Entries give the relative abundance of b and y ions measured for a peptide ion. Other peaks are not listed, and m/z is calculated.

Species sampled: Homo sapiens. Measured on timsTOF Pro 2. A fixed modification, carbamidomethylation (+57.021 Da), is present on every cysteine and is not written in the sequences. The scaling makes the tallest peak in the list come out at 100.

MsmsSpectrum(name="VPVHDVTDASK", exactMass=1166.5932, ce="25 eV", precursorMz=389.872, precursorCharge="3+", mz_values=[305.182, 420.209, 433.256, 436.709, 511.251, 521.257, 548.283, 620.325, 735.352, 872.411, 971.479], intensity_values=[44.7, 58.8, 52.9, 67.0, 30.6, 29.4, 57.7, 100.0, 38.8, 32.9, 38.8], ion=["y3", "y4", "b4", "y8++", "b10++", "y5", "b5", "y6", "y7", "y8", "y9"])

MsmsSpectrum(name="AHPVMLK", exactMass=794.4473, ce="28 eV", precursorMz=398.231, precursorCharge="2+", mz_values=[209.103, 260.197, 391.237, 405.224, 490.306, 536.265, 587.359], intensity_values=[24.1, 32.5, 44.6, 66.8, 39.2, 13.9, 100.0], ion=["b2", "y2", "y3", "b4", "y4", "b5", "y5"])

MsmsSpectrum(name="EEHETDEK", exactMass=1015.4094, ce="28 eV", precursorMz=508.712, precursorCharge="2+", mz_values=[259.092, 276.155, 391.182, 396.151, 492.230, 525.194, 621.273, 626.242, 741.269, 758.332, 870.311], intensity_values=[23.8, 100.0, 24.8, 40.9, 39.0, 35.2, 23.8, 50.5, 34.3, 34.3, 49.5], ion=["b2", "y2", "y3", "b3", "y4", "b4", "y5", "b5", "b6", "y6", "b7"])